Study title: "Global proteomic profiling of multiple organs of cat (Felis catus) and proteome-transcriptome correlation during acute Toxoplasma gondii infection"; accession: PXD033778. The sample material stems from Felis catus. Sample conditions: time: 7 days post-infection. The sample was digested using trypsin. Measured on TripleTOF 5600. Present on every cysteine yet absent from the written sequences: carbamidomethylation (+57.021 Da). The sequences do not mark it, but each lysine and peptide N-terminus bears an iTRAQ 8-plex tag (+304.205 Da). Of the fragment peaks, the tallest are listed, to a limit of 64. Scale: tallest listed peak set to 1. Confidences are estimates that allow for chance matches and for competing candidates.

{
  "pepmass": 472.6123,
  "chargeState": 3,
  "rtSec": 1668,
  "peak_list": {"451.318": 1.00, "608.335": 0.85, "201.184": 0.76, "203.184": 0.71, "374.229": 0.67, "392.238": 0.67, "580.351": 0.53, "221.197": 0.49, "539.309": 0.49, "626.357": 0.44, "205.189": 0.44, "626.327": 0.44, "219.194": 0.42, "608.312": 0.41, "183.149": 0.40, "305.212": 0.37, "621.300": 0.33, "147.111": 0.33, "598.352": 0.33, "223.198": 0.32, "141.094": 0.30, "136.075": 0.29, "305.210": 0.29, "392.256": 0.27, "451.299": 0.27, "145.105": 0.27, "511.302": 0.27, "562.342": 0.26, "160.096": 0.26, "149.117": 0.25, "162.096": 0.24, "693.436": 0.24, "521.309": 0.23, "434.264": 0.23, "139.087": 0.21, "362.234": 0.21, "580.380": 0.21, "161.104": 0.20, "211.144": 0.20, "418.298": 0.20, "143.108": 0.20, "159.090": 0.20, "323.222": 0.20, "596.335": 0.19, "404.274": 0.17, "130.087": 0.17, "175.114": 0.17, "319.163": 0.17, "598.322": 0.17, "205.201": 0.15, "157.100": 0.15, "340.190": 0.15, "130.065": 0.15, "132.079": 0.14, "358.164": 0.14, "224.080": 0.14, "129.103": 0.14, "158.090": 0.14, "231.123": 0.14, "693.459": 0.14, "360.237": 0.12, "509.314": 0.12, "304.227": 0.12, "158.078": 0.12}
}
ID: SFSPLEK [almost certain]
PTMs: only the fixed ones
Elemental formula: C51[13C]14H106N14[15N]2O18
Calculated monoisotopic mass: 1414.8281 Da
Bonds covered: 6 of 6
Organism: Felis catus
Neutral mass: 1414.815 Da
Ion assignments: cleaved tag 305.21, b1+ 392.24, y1+ 451.32, b2-H2O+ 521.31, b2+ 539.31, y2-H2O+ 562.34, y2+ 580.35, a3+ 598.35, b3-H2O+ 608.34, b3+ 626.36, y3+ 693.44